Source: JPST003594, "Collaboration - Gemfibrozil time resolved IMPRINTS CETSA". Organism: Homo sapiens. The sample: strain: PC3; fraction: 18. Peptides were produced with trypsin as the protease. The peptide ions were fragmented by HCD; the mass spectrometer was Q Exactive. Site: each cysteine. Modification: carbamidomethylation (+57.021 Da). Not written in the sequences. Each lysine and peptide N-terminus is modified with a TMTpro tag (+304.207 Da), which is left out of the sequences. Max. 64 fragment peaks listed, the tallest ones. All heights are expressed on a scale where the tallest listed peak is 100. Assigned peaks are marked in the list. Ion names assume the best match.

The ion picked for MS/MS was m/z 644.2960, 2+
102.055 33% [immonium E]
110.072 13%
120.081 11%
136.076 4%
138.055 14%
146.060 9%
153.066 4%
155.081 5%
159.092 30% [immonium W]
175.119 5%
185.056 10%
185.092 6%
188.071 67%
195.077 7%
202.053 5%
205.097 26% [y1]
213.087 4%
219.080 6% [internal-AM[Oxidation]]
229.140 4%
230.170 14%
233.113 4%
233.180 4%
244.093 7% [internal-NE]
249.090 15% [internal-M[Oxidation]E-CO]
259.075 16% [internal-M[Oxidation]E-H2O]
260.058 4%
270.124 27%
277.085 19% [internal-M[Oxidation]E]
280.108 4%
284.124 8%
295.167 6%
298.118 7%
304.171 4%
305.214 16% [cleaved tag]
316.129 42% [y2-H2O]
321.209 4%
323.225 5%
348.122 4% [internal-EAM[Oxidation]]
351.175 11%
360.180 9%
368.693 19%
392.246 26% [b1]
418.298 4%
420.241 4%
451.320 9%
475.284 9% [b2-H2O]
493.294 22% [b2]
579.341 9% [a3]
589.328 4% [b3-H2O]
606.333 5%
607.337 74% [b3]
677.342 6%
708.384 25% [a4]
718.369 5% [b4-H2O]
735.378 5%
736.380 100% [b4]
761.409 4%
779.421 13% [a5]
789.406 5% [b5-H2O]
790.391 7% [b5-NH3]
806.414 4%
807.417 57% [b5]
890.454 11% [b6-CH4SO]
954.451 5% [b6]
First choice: STNEAM[Oxidation]EW (99%)
Mods: oxidation on M6
Chemical formula: C48[13C]7H83N11[15N]2O20S
Theoretical neutral mass: 1286.5774 Da
Precursor mass error: +0.1 ppm
Explained intensity: 63%
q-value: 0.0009
Protein: Heat shock 70 kDa protein 4 (HSPA4, P34932)
Species: Homo sapiens
Precursor neutral mass: 1286.577 Da